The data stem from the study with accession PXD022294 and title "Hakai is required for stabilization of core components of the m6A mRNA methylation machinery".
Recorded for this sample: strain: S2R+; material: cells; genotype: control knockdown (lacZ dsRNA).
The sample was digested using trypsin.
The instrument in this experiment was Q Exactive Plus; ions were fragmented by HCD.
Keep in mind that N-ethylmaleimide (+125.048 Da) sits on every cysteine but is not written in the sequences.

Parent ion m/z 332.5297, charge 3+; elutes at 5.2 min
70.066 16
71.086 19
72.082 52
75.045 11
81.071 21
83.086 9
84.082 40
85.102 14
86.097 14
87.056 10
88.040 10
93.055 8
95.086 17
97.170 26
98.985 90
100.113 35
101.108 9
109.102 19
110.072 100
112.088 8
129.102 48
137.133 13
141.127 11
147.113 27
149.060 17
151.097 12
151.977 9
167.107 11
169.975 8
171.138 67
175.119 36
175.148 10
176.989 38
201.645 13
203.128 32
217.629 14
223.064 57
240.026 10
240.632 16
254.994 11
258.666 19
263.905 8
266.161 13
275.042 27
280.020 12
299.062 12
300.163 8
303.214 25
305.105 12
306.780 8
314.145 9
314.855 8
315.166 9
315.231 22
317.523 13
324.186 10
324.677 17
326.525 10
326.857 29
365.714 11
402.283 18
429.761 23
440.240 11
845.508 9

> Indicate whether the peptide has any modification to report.
No, none.

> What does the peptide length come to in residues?
Residues: 8.

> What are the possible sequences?
HKVDNVKR (near certain)

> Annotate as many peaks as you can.
72.082 imm(V), 84.082 imm(K-NH3), 87.056 imm(N), 88.040 imm(D), 101.108 imm(K), 110.072 imm(H), 112.088 imm(R-NH3), 175.119 y1, 201.645 y3^2+, 240.632 b4^2+, 258.666 y4^2+, 266.161 b2, 303.214 y2, 326.525 parent-H2O^3+, 326.857 parent-NH3^3+, 365.714 y6^2+, 402.283 y3, 429.761 y7^2+

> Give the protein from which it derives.
Uncharacterized protein DmX (Rbcn-3A, Q24593), residues 3153 to 3160.

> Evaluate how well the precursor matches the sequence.
theoretical_mz=332.5297; error=+0.1 ppm.